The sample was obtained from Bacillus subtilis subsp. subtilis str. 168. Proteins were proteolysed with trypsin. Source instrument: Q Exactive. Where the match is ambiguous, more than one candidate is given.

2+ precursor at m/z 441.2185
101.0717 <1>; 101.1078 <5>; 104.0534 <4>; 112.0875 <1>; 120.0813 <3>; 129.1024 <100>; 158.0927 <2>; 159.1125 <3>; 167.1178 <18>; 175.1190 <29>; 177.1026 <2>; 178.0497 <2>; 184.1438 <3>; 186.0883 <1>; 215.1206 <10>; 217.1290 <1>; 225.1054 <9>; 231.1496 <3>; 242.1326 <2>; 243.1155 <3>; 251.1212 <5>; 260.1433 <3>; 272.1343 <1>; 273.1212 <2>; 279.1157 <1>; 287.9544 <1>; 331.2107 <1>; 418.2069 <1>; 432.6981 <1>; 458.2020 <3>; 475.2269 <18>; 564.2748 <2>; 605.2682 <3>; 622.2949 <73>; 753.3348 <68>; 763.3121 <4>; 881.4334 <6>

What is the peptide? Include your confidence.
* KMFGQDR [secure, 99%]

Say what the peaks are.
* 175.12 = y1
* 418.21 = y3
* 475.23 = y4
* 622.29 = y5
* 753.33 = y6
* 260.14 = b2
* 158.09 = y1-NH3
* 272.13 = y2-H2O
* 273.12 = y2-NH3
* 458.20 = y4-NH3
* 605.27 = y5-NH3
* 242.13 = b2-H2O
* 243.12 = b2-NH3
* 101.11 = a1
* 881.43 = prec
* 186.09 = internal GQ
* 251.12 = internal MF-CO
* 279.12 = internal MF
* 101.07 = imm(Q)
* 104.05 = imm(M)
* 112.09 = imm(R-NH3)
* 120.08 = imm(F)

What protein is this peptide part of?
Phenylalanine--tRNA ligase alpha subunit (pheS, P17921), residues 237 to 243.